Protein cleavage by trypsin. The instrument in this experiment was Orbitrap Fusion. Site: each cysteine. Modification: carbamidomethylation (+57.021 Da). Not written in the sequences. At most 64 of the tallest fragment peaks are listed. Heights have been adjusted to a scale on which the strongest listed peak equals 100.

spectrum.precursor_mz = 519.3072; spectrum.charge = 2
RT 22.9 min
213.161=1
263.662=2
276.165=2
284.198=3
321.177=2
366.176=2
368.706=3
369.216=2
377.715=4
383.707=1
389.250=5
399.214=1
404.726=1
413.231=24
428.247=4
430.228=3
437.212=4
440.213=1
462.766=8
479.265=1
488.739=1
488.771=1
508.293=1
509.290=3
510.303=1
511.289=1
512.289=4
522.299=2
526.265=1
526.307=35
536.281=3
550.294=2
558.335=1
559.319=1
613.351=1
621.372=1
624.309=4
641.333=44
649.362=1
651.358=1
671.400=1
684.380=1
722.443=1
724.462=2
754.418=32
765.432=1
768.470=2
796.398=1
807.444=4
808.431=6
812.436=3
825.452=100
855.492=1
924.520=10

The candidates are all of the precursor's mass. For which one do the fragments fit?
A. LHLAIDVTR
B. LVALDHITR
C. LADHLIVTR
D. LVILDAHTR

B
Ion matches (b and y): 3 for A, 15 for B, 5 for C and 6 for D.

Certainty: 0.99
Fragment assignments:
| m/z | ion |
|---|---|
| 276.165 | y2 +TR |
| 389.250 | y3 +I |
| 526.307 | y4 +H |
| 263.662 | y4++ |
| 641.333 | y5 +D |
| 321.177 | y5++ |
| 754.418 | y6 +L |
| 377.715 | y6++ |
| 825.452 | y7 +A |
| 413.231 | y7++ |
| 924.520 | y8 +V |
| 462.766 | y8++ |
| 213.161 | b2 +LV |
| 284.198 | b3 +A |
| 649.362 | b6 +LDH |
| 508.293 | y4-H2O |
| 509.290 | y4-NH3 |
| 624.309 | y5-NH3 |
| 368.706 | y6-H2O++ |
| 807.444 | y7-H2O |
| 808.431 | y7-NH3 |
| 404.726 | y7-NH3++ |
| 621.372 | a6 |
| 510.303 | p-H2O++ |
| 366.176 | int(LDH) |
| 437.212 | int(ALDH) |